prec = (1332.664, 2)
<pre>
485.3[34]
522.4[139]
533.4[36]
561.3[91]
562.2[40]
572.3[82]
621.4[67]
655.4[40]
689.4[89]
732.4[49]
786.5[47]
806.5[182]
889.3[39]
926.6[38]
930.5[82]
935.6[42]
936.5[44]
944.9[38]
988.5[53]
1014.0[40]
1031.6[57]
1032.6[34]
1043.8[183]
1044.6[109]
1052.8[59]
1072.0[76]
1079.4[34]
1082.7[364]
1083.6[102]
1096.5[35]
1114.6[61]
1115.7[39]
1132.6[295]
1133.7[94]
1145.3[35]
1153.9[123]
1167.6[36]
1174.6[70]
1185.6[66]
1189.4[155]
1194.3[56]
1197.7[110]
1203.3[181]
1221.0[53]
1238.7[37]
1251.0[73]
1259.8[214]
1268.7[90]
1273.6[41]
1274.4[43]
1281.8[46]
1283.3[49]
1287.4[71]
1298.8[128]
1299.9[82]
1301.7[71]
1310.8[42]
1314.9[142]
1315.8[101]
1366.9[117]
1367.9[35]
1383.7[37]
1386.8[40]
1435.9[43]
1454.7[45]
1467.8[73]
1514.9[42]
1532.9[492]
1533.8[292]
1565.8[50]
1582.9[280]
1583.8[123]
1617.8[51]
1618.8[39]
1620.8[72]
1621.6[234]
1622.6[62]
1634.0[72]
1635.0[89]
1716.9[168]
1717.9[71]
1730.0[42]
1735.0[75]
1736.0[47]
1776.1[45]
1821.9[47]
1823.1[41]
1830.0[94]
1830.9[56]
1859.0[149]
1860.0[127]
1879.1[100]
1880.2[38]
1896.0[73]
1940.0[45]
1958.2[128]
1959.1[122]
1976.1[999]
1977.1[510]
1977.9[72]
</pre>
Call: GMVLC[Carbamidomethyl]KPGSTTPHTDFEGQVYVLK
Chance of being right: 0.99
Modified residues: carbamidomethylation on C5; Formula: C118H186N30O36S2; Share of listed intensity explained: 72%; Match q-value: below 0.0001; Observed mass: 2663.313 Da; Order taken from the database: G1-V3, L4-C5, G18-Q19
Annotated peaks:
522.4  y4
621.4  y5
806.5  y7
935.6  y8
1082.7  y9
1197.7  y10
1298.8  y11
1435.9  y12
1532.9  y13
1634.0  y14
1735.0  y15
1821.9  y16
1879.1  y17
1976.1  y18
1052.8  y19++
1189.4  y21++
561.3  b5
689.4  b6
786.5  b7
930.5  b9
1031.6  b10
1132.6  b11
1366.9  b13
1467.8  b14
1582.9  b15
1730.0  b16
1859.0  b17
1153.9  b21++
1203.3  b22++
1259.8  b23++
1281.8  y11-NH3
1514.9  y13-H2O
1716.9  y15-H2O
1958.2  y18-H2O
1043.8  y19-H2O++
1114.6  b11-H2O
1565.8  b15-NH3
533.4  a5
562.2  b5 M+1
1032.6  b10 M+1
1083.6  y9 M+1
1133.7  b11 M+1
1299.9  y11 M+1
1367.9  b13 M+1
1533.8  y13 M+1
1583.8  b15 M+1
1635.0  y14 M+1
1736.0  y15 M+1
1823.1  y16 M+1
1860.0  b17 M+1
1880.2  y17 M+1
1959.1  y18-H2O M+1
1977.1  y18 M+1

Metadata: The sample analysed here came from Cutibacterium granulosum DSM 20700. Cleavage enzyme: trypsin. Data were collected with CID fragmentation on Orbitrap Fusion Lumos. Expect fragment mass errors of up to 0.5 m/z.